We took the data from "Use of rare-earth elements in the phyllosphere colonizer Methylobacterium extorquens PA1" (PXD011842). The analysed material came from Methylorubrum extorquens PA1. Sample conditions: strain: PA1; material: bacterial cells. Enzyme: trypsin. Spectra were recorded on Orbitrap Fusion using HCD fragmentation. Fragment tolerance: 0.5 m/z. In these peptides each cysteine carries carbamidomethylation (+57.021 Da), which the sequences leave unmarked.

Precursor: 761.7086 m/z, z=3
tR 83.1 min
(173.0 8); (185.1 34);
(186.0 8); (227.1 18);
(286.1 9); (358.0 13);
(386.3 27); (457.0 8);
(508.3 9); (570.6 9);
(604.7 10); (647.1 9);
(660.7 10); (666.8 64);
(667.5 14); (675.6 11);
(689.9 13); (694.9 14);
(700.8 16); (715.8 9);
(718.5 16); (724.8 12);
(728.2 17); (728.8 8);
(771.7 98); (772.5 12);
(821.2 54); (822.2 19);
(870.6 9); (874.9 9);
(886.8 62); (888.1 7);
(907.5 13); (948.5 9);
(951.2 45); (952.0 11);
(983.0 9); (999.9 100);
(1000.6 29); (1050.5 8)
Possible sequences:
1. LATPEMVSYFEEDLRANAAR, probability 0.90
Modifications: none
Calculated mass: 2282.1001 Da
Cleavages seen: 6 of 19
Measured neutral mass: 2282.104 Da
Order not shown by the fragments: L1-A2, E5-M6, V7-S8, Y9-F10, E11-R20
Fragment annotation:
- 728.2: y(12) 2+
- 821.2: y(14) 2+
- 951.2: y(16) 2+
- 999.9: y(17) 2+
- 666.8: y(17) 3+
- 700.8: y(18) 3+
- 185.1: b(2)
- 570.6: b(10) 2+
- 771.7: y(7) or y(13) 2+
- 886.8: y(15) 2+ or y(8)